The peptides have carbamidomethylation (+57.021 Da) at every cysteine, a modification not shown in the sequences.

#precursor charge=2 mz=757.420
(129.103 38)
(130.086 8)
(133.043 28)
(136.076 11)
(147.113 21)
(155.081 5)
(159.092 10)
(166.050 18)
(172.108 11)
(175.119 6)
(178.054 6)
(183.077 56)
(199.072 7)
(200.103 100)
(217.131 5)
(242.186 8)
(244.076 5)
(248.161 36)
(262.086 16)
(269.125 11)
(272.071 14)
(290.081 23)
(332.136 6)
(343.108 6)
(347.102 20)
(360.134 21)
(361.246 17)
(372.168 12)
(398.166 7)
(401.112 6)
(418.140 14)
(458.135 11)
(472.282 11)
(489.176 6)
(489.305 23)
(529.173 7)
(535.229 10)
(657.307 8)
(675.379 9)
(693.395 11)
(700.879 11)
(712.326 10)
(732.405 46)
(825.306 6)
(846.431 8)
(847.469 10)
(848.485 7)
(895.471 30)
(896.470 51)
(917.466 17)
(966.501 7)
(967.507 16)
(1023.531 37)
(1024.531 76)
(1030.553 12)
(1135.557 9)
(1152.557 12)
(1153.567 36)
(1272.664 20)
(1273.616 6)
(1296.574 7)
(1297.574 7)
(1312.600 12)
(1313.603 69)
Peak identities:
  175.119 y1 +R
  846.431 y7
  917.466 y8 +A
  1030.553 y9 +L
  1272.664 y11 +NQ
  700.879 y12^2+ +K
  242.186 b2 +IK
What it could be:
1) IKNQLANLEESVR 0.90
Modified residues: none
Chemical formula: C64H112N20O22
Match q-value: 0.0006
Protein match: Plexin-B2a isoform X1 (plxnb2a.1, A0AC58J7C8)
Species: Danio rerio
Residues whose order the peaks leave open: N3-Q4, N7-V12
Looks chimeric with: AQCEGAYGWQITK (2+, m/z 756.35): y1 147.113, b2 200.103, y2 248.161, b3 360.134, y3 361.246, b4 489.176, y4 489.305, y5 675.379, y6 732.405, y7 895.471, y8 966.501, y9 1023.531, y11 1312.600

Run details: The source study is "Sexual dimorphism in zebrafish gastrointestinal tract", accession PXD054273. Sample origin: Danio rerio. Recorded for this sample: material: gastrointestinal tract. The sample was digested using trypsin. Fragment spectra were generated by HCD and measured on Q Exactive HF.